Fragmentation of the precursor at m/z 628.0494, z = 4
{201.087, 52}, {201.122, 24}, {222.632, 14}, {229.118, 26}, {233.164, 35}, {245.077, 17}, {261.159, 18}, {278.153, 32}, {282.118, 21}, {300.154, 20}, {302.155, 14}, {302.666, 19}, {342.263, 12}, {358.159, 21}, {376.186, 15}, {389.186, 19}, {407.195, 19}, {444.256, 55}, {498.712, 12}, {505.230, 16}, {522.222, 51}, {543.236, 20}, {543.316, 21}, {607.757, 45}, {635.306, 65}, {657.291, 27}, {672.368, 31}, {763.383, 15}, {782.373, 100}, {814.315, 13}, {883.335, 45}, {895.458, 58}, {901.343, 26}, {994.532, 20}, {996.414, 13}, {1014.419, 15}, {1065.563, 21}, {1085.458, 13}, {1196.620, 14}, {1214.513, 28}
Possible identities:
* SGHPTSC(cam)SSIAEVMAVLFLDEMK (high, 99%)
Elemental formula: C107H173N27O36S3 | Share of listed intensity explained: 84% | Bond coverage: 15 of 22 | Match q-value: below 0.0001 | Measured neutral mass: 2508.168 Da | Order not shown by the fragments: S1-H3, P4-S8, M22-K23
Assigned peaks: 278.153 (y2), 407.195 (y3), 522.222 (y4), 635.306 (y5), 782.373 (y6), 895.458 (y7), 994.532 (y8), 1065.563 (y9), 282.118 (b3), 814.315 (b8), 901.343 (b9), 1014.419 (b10), 1085.458 (b11), 543.236 (b11²⁺), 1214.513 (b12), 607.757 (b12²⁺), 657.291 (b13²⁺), 389.186 (y3-H2O), 883.335 (b9-H2O), 996.414 (b10-H2O), 498.712 (b10-H2O²⁺), 201.087 (internal-AE), 201.122 (internal-SI), 229.118 (internal-EV), 233.164 (internal-LF-CO), 245.077 (internal-DE), 261.159 (internal-LF), 300.154 (internal-AEV), 302.155 (internal-VMA), 358.159 (internal-LDE), 376.186 (internal-FLD), 505.230 (internal-FLDE)

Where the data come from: Species sampled: Echinococcus multilocularis. Sample details: material: metacestode vesicle tissue; method: nanoLC C18, Q Exactive, data-dependent label-free. Enzyme: trypsin. Fragmentation was done with HCD.